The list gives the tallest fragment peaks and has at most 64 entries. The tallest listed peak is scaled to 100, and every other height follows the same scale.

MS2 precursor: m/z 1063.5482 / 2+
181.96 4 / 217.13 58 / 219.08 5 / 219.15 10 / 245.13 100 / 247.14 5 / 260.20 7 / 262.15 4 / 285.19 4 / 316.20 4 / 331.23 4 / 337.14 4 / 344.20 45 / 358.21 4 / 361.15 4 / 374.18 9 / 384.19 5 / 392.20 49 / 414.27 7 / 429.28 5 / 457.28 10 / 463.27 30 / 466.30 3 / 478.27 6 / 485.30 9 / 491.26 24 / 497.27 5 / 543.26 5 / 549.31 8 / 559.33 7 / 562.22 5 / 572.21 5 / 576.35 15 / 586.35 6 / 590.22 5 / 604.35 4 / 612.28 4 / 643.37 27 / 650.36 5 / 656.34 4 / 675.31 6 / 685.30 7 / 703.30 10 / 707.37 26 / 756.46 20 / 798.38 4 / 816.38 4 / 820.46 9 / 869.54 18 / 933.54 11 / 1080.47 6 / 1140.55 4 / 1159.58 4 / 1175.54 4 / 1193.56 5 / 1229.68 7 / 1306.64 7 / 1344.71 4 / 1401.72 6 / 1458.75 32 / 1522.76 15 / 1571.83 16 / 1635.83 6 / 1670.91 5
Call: FPFVLGGDC[+57.0215]SILLGTAM[+15.9949]ALK (99%)
Molecular formula: C97H156N22O27S2; Precursor mass error: -6.3 ppm; Explained intensity: 85%; Backbone bonds with an ion: 13 of 19; Protein match: Arginase/agmatinase/formiminoglutamase (Fjoh_4687, A5FAT5); Protein's organism: Flavobacterium johnsoniae; Neutral mass: 2125.082 Da; Residues whose order the peaks leave open: F1-P2, G6-S10, L19-K20
Matched peaks: 245.13 b2; 217.13 a2; 392.20 b3; 344.20 internal-PFV; 1458.75 y15-CH4SO; 463.27 a4; 643.37 y7-CH4SO; 707.37 y7; 491.26 b4; 756.46 y8-CH4SO; 869.54 y9-CH4SO; 1571.83 y16-CH4SO; 1522.76 y15; 576.35 a5; 933.54 y9; 219.15 internal-FV-CO; 457.28 internal-PFVL; 374.18 b3-H2O; 820.46 y8; 485.30 y5-CH4SO; 549.31 y5; 414.27 y4-CH4SO; 1306.64 b12; 1229.68 y12-CH4SO; 260.20 y2; 1080.47 b10; 586.35 y6-CH4SO; 1635.83 y16; 1401.72 b13-H2O; 478.27 y4; 247.14 internal-FV; 1193.56 b11; 1670.91 y17-CH4SO; 219.08 internal-AM[+15.9949]; 650.36 y6; 331.23 y3; 1175.54 b11-H2O; 1344.71 y13-CH4SO; 604.35 b5; 361.15 internal-C[+57.0215]SI

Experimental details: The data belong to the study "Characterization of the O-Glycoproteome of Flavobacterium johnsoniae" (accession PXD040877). The biological material was derived from Flavobacterium johnsoniae UW101. Conditions of this sample: strain: UW101; material: soluble fraction; extract: SDS-PAGE gel bands, trypsin digest. Digestion was done with trypsin. Source instrument: Orbitrap Fusion Lumos.